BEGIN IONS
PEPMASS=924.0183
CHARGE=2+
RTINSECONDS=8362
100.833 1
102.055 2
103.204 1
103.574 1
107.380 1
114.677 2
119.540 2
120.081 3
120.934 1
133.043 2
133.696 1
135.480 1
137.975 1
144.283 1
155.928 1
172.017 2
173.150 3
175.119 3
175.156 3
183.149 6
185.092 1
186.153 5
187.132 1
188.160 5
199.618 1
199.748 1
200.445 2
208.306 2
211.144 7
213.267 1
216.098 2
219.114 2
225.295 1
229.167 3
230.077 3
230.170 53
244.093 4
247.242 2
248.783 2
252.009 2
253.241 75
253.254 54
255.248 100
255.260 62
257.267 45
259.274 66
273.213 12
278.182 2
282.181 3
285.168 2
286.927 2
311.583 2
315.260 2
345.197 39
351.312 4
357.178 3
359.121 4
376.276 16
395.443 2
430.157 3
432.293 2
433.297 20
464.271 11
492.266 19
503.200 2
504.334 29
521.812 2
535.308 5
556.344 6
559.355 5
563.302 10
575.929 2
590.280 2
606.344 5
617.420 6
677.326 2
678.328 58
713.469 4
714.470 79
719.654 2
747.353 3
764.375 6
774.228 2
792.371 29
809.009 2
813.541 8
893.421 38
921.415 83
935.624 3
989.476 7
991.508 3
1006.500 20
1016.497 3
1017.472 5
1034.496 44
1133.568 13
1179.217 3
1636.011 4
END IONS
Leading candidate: (+229.16)-DFADNELVPIAGK(+229.16) 0.99
Mods: a TMT 6/10/11-plex tag on the N-terminus and a TMT 6/10/11-plex tag on K13 | Calculated monoisotopic mass: 1846.0242 Da | Share of listed intensity explained: 54% | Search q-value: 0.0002 | Order not shown by the fragments: none
Peak assignments:
  376.276 y1
  433.297 y2
  504.334 y3
  617.420 y4
  714.470 y5
  813.541 y6
  345.197 b1
  492.266 b2
  563.302 b3
  678.328 b4
  792.371 b5
  921.415 b6
  1034.496 b7
  1133.568 b8
  1016.497 b7-H2O
  1017.472 b7-NH3
  464.271 a2
  535.308 a3
  764.375 a5
  893.421 a6
  1006.500 a7
  183.149 int PI-CO
  211.144 int PI
  216.098 int NE-CO
  219.114 int FA
  230.077 int DN
  244.093 int NE
  282.181 int PIA
  357.178 int NEL
  359.121 int DNE
  430.157 int ADNE
  102.055 imm(E)
  120.081 imm(F)
  230.170 whole tag

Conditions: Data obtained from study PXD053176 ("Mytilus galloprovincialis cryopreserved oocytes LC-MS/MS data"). Organism(s): Mytilus galloprovincialis. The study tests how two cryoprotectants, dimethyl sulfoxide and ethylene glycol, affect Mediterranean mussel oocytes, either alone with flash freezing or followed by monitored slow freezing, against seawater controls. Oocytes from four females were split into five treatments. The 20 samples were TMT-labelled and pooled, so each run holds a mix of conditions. Sample details: material: oocytes; multiplexed conditions: seawater control, DMSO 1.5 M, ethylene glycol 1.5 M, each cryoprotectant with flash freezing or monitored slow freezing; fraction: 3. The digest was prepared with trypsin. These spectra were measured on LTQ Orbitrap Elite.